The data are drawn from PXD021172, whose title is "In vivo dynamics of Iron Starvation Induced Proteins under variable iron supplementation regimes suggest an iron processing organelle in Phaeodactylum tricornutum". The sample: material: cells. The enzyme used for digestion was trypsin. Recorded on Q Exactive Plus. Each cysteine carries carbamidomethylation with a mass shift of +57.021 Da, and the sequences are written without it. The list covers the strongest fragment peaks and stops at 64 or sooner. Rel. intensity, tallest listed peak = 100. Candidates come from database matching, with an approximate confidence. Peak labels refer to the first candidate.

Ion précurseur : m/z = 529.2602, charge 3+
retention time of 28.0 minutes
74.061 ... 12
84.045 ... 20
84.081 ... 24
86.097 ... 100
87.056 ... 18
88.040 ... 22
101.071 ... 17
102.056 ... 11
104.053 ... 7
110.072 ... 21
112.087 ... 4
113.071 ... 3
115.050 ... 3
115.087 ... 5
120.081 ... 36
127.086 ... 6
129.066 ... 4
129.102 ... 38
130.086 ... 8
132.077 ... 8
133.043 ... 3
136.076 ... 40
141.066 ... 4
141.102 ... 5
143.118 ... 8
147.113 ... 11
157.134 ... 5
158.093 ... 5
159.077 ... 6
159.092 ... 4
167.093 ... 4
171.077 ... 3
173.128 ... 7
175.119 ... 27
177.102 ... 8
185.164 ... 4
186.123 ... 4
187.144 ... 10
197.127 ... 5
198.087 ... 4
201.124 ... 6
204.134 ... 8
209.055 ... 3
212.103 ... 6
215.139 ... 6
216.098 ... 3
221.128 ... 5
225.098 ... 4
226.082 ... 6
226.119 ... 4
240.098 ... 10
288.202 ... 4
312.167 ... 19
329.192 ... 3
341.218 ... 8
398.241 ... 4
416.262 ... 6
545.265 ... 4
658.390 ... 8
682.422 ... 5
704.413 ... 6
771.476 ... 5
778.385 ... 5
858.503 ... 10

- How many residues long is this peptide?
  13 residues.

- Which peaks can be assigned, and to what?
  175.119 y1 +R; 288.202 y2 +L; 416.262 y3 +Q; 658.390 y5 +EL; 771.476 y6 +L; 858.503 y7 +S; 158.093 y1-NH3; 225.098 b2-H2O; 226.082 b2-NH3; 87.056 a1; 84.045 E-H2O immonium; 86.097 L/I immonium; 101.071 Q immonium; 102.056 E immonium; 104.053 M immonium; 110.072 H immonium; 112.087 R-NH3 immonium

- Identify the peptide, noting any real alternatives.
  NQNM[Oxidation]SHSLELQLR
Est. probability: 90%

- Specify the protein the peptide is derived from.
  GAE domain-containing protein (PHATR_13511, B5Y3G8), residues 604 to 616.

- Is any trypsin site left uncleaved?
  The peptide contains none.